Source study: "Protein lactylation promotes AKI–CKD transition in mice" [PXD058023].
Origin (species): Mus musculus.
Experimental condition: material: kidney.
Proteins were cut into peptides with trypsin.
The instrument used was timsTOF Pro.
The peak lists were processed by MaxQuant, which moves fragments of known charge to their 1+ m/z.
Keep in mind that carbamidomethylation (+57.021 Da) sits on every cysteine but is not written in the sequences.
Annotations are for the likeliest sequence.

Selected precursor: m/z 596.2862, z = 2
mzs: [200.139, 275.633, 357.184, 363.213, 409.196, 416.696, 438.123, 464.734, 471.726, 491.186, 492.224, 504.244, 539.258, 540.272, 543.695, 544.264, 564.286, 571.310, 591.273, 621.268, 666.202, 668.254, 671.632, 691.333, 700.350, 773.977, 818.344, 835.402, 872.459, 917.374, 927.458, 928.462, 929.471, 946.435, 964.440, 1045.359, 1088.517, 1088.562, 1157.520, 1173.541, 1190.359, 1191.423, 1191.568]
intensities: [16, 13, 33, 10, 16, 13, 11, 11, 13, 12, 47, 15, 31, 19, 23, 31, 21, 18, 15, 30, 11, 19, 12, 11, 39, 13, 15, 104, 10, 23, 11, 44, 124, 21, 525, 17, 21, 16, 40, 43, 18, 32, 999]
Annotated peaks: a2 = 200.139; y6-H2O²⁺ = 409.196; y4 = 492.224; y8²⁺ = 539.258; b4 = 571.310; y5 = 621.268; b5 = 700.350; y6 = 835.402; y7-H2O = 946.435; y7 = 964.440; precursor = 1191.568
Putative IDs:
1. NIEK[+86.0368]ECNAK, 90%
Mods: hydroxyisobutyrylation on K4 | Mass error: -1.9 ppm | Explained intensity: 72% | Bonds covered: 5 of 8 | Protein's organism: Mus musculus